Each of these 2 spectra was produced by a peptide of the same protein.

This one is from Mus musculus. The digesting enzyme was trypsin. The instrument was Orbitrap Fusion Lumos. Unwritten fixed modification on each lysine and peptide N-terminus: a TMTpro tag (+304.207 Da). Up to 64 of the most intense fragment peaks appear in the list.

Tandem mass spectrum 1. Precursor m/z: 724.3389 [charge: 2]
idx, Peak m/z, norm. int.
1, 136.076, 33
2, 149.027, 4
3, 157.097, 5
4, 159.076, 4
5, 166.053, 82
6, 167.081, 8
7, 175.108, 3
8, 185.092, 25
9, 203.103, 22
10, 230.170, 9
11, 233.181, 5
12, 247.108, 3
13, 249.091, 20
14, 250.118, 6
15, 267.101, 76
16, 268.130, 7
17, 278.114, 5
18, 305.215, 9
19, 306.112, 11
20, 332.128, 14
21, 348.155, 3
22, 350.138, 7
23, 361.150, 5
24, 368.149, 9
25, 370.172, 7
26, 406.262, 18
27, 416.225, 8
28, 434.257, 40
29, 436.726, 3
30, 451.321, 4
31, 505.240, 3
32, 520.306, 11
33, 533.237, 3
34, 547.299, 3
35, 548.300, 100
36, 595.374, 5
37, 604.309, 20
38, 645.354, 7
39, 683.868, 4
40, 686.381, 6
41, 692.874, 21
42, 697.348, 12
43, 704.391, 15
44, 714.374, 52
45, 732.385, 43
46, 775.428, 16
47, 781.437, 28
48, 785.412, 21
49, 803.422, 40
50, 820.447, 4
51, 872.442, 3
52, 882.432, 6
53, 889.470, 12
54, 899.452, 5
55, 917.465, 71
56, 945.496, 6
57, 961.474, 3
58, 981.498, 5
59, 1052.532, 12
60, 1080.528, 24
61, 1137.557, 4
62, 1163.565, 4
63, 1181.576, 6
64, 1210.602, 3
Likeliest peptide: ENPSANYTTM[Oxidation] [99%]
Assignments: y1 166.053 | y2 267.101 | y3 368.149 | b1 434.257 | b2 548.300 | b3 645.354 | b4 732.385 | b5 803.422 | b6 917.465 | b7 1080.528 | b8 1181.576 | y2-CH4SO 203.103 | y2-H2O 249.091 | y3-H2O 350.138 | b4-H2O 714.374 | b5-H2O 785.412 | b6-H2O 899.452 | b8-H2O 1163.565 | a1 406.262 | a2 520.306 | a4 704.391 | a5 775.428 | a6 889.470 | a7 1052.532 | int. PS-CO 157.097 | int. SA 159.076 | int. PS-H2O 167.081 | int. PS 185.092 | int. NY-CO 250.118 | int. NY 278.114 | int. NPSA 370.172 | int. PSANY 533.237 | immonium Y 136.076 | cleaved tag 305.215

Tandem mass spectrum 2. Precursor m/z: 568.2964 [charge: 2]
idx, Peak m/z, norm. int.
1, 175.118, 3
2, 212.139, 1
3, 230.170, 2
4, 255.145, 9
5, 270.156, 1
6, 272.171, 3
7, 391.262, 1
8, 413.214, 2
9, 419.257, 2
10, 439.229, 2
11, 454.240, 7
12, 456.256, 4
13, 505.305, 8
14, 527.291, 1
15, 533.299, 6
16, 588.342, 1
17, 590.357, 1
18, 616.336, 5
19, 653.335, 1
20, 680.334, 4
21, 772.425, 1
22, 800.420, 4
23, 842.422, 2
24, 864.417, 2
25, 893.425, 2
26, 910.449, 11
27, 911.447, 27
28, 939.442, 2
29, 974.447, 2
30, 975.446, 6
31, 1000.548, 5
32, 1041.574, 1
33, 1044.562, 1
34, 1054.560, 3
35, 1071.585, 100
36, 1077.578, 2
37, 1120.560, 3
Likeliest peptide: NNM[Oxidation]PSPR [99%]
Assignments: y1 175.118 | y2 272.171 | y4 456.256 | b1 419.257 | b2 533.299 | b3 680.334 | b5 864.417 | y2-NH3 255.145 | y4-NH3 439.229 | y6-CH4SO 653.335 | b3-CH4SO 616.336 | b5-CH4SO 800.420 | a1 391.262 | a2 505.305

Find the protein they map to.
Sulfotransferase 1 family member D1 (Sult1d1, Q3UZZ6).

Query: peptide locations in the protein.
NNMPSPR (97-103), ENPSANYTTM (234-243).

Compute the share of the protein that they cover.
6% coverage, from 17 of 295 residues.